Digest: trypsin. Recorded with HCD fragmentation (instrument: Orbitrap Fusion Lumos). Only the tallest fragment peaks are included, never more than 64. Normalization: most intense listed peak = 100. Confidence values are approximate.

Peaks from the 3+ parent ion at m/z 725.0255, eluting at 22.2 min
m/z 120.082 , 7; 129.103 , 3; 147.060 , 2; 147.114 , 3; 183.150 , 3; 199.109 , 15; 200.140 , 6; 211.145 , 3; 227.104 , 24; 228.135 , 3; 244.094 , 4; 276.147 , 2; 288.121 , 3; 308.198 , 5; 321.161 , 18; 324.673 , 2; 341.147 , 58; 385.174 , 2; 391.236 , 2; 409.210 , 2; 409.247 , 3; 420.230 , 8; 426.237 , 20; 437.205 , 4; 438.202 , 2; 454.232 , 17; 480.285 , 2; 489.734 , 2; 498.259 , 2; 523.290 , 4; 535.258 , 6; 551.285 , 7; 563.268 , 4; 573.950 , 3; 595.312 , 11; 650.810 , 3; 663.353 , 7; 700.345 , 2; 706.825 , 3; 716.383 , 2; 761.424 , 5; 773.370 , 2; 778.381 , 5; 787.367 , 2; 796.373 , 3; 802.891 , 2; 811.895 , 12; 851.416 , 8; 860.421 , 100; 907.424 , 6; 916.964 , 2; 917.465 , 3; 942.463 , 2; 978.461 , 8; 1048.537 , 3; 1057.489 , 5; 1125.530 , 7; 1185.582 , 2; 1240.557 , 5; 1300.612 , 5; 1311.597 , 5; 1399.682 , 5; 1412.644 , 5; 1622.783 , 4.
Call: PENLPPLTADFAEDKEVC(cam)K [0.99]
Chemical formula: C95H149N23O33S
Explained intensity: 85%
Cleavages seen: 14 of 18
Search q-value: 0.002
Neutral mass: 2172.055 Da
Order not fixed by the main ion series: P1-E2, P6-L7, E16-C18
Assignments: 120.08 imm F, 129.10 y1-H2O, 147.11 y1, 183.15 int(LP-CO), 199.11 a2, 200.14 int(NL-CO), 211.15 int(LP), 227.10 b2, 228.14 int(NL), 244.09 int(EN), 288.12 int(TAD), 308.20 int(LPP), 341.15 b3, 409.25 int(PPLT), 426.24 a4, 437.21 b4-NH3, 454.23 b4, 480.29 int(PPLTA), 489.73 y8^2, 498.26 int(PLTAD), 523.29 a5, 535.26 y4, 551.29 b5, 563.27 y9^2, 595.31 int(PPLTAD), 663.35 y5, 706.83 y12^2, 761.42 b7, 778.38 y6, 802.89 y14-H2O^2, 811.90 y14^2, 851.42 y15-H2O^2, 860.42 y15^2, 907.42 y7, 916.96 y16^2, 917.47 y16^2 13C, 978.46 y8, 1048.54 b10, 1125.53 y9, 1240.56 y10, 1311.60 y11, 1412.64 y12, 1622.78 y14